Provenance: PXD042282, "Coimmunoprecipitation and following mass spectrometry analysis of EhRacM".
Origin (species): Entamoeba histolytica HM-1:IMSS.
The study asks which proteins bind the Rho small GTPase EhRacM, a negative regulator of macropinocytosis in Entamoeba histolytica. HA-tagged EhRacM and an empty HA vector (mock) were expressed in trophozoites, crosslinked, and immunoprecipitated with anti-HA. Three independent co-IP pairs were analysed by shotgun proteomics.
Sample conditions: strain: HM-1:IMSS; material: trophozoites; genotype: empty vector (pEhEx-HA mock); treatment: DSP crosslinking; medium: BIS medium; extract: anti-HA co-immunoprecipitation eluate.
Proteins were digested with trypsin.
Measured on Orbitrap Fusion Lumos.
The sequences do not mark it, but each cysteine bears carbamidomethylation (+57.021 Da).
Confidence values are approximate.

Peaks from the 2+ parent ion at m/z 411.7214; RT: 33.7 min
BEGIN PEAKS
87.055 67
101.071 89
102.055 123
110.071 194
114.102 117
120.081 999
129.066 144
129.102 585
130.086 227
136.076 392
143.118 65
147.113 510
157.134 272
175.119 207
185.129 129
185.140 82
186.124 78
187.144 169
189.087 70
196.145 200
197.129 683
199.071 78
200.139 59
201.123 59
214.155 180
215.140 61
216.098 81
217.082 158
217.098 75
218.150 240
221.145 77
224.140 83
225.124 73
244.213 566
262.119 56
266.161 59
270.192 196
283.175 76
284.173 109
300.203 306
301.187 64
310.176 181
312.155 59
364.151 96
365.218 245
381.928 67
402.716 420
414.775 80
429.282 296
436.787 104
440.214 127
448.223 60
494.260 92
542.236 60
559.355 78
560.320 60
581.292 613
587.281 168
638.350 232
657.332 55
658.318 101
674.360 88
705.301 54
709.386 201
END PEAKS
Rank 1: QISEFAK (confidence 99%)
Mods: none | Chemical formula: C37H59N9O12 | Theoretical neutral mass: 821.4283 Da | Backbone bonds with an ion: 5 of 6 | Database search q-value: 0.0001 | Protein's organism: Entamoeba histolytica | Observed mass: 821.428 Da
Fragment ions:
- a1, 101.071
- imm. E, 102.055
- imm. F, 120.081
- y1-H2O, 129.102
- y1-NH3, 130.086
- y1, 147.113
- y2-H2O, 200.139
- y2-NH3, 201.123
- a2, 214.155
- y2, 218.150
- b2-H2O, 224.140
- b2-NH3, 225.124
- a3, 301.187
- b3-NH3, 312.155
- SEF internal, 364.151
- y3, 365.218
- parent-H2O^2+, 402.716
- b4-H2O, 440.214
- y4, 494.260
- y5, 581.292
- b5-H2O, 587.281
- b6-H2O, 658.318